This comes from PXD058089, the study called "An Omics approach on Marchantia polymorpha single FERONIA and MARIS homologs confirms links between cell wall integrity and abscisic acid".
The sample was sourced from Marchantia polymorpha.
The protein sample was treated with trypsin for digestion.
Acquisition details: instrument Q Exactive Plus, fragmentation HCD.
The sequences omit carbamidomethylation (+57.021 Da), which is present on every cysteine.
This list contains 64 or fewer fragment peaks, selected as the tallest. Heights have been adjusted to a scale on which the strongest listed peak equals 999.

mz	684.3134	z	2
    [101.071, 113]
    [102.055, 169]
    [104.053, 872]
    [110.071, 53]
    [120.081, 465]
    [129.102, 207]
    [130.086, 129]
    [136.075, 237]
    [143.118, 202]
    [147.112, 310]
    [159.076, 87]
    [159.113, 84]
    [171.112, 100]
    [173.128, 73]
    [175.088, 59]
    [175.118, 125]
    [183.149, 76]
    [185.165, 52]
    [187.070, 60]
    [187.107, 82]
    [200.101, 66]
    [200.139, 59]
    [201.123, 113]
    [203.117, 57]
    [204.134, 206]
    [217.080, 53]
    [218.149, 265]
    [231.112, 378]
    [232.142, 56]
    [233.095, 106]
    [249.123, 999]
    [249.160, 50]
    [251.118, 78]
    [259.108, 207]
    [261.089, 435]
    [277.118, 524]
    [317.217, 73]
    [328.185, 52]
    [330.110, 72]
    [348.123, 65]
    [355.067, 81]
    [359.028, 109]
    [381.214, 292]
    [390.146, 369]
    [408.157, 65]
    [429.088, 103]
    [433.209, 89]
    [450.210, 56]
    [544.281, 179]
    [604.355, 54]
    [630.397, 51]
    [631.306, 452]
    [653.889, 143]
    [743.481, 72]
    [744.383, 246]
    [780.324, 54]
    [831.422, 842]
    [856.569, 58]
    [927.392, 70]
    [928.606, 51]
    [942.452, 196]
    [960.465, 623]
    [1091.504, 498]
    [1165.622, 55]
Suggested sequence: EFMESLSYYAK - 99%
Molecular formula: C63H90N12O20S
Calculated monoisotopic mass: 1366.6115 Da
Precursor error: +0.5 ppm
Bonds covered: 7 of 10
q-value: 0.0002
Peak annotations: 102.06 = a1, 104.05 = immonium M, 120.08 = immonium F, 129.10 = y1-H2O, 130.09 = y1-NH3, 136.08 = immonium Y, 147.11 = y1, 200.14 = y2-H2O, 201.12 = y2-NH3, 217.08 = int ES, 218.15 = y2, 233.10 = int ME-CO, 249.12 = a2, 259.11 = b2-H2O, 261.09 = int ME, 277.12 = b2, 330.11 = int MES-H2O, 348.12 = int MES, 381.21 = y3, 390.15 = b3-H2O, 408.16 = b3, 631.31 = y5, 831.42 = y7, 942.45 = y8-H2O, 960.47 = y8, 1091.50 = y9